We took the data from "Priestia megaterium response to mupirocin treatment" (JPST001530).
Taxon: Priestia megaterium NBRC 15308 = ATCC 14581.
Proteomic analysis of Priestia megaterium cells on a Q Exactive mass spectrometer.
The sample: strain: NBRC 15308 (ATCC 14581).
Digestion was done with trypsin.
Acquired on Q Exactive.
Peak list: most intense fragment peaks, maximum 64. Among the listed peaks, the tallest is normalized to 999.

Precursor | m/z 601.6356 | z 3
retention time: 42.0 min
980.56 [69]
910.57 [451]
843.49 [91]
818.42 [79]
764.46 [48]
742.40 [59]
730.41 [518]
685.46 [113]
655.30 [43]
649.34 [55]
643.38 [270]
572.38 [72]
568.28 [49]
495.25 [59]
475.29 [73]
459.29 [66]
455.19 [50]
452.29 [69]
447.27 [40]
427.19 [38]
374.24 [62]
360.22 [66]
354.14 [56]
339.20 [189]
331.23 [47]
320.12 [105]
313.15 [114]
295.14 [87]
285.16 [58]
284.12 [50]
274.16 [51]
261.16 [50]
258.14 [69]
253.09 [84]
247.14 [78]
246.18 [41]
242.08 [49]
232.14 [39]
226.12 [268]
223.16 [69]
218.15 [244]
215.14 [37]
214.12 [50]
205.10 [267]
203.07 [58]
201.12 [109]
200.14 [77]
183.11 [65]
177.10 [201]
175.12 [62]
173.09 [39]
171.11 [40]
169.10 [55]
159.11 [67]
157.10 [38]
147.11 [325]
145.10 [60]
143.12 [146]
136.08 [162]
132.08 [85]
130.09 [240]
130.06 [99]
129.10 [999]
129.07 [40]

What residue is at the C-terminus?
K (lysine).

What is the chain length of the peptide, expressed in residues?
Number of residues: 18.

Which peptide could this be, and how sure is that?
FGDSVTTDHISPAGSIAK [very high, 99%]

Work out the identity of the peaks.
y1-H2O 129.10; y8 730.41; y1 147.11; y7 643.38; int(PAG) 226.12; b2 205.10; y2 218.15; y1-NH3 130.09; a2 177.10; int(SPAG) 313.15; y2-NH3 201.12; b3 320.12; y9 843.49; y2-H2O 200.14; y5 475.29; int(GSI) 258.14; y10 980.56; y15++ 742.40; int(TDH) 354.14; y13++ 649.34; int(TTDH) 455.19; y3 331.23
Another precursor seems to contribute: KYPQLLVNVK [z=2] - y2 246.18; y3 360.22; y4 459.29; y5 572.38; y6 685.46; y8 910.57